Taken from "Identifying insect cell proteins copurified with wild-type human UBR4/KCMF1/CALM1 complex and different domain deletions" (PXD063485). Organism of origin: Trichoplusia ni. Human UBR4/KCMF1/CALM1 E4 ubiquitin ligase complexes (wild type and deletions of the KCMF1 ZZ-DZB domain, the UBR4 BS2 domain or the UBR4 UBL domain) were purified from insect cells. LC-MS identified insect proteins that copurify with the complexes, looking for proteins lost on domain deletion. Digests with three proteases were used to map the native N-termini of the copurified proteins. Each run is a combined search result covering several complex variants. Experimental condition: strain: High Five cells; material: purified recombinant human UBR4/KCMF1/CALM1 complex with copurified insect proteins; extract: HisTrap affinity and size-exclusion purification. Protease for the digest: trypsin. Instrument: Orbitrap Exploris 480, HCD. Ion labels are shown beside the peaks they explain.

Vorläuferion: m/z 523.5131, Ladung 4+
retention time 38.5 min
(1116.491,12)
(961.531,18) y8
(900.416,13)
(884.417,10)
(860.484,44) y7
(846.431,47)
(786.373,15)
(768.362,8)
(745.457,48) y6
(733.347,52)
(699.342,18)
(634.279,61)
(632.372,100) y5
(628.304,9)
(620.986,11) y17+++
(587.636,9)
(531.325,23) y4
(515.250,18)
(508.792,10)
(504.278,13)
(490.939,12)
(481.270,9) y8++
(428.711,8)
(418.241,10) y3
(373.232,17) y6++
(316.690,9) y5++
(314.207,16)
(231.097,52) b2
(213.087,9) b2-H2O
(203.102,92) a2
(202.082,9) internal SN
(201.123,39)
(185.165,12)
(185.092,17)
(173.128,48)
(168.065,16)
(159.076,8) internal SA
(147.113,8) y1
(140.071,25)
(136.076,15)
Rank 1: TETPRADSASNTDITIRDK (prob. 90%)
Modified residues: none; Chemical formula: C84H143N27O35; Theoretical neutral mass: 2090.0240 Da; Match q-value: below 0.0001; Source protein: Proline-, glutamic acid- and leucine-rich protein 1-like isoform X1 (LOC113497688, A0A7E5VXV9); Protein positions: 597-615; Taxon: Trichoplusia ni; Measured neutral mass: 2090.023 Da